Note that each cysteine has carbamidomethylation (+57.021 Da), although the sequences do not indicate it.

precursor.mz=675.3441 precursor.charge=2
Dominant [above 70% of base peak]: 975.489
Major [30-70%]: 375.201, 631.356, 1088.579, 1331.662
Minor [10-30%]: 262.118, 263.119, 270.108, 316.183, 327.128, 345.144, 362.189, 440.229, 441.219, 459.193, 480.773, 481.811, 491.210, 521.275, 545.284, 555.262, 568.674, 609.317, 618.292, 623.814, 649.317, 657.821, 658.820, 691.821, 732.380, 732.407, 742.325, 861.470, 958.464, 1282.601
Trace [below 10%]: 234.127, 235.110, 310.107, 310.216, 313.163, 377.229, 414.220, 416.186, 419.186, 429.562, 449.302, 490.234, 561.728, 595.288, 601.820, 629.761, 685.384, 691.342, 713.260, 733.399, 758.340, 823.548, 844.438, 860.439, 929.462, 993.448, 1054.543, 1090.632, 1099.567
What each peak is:
y6 631.356
y6^2+ 316.183
y7 732.407
y9 975.489
y10 1088.579
b2 262.118
b3 375.201
b4 490.234
b5 618.292
y9-NH3 958.464
y11-H2O^2+ 609.317
b7-H2O 758.340
a2 234.127
int(DQT) 345.144
Match: NFLDQTGGLWAK
Confidence: high, 90%
Alternative assignments: -
Modifications: none | Matched intensity: 38% | Cleavages seen: 5 of 11 | From protein: NAD(P)H dehydrogenase (quinone) (BruAb1_1054, Q57D82) | Position in protein: 89-100 | Organism: Brucella abortus | Neutral mass: 1348.674 Da | Order not fixed by the main ion series: N1-F2, G7-K12

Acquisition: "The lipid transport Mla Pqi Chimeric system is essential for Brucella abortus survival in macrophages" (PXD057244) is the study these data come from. The sample is from Brucella abortus. Experimental condition: material: cell lysate; extract: Strep-tag affinity pull-down of MpcA (MagStrep XT beads). Digestion protease: trypsin. Instrument | timsTOF Pro.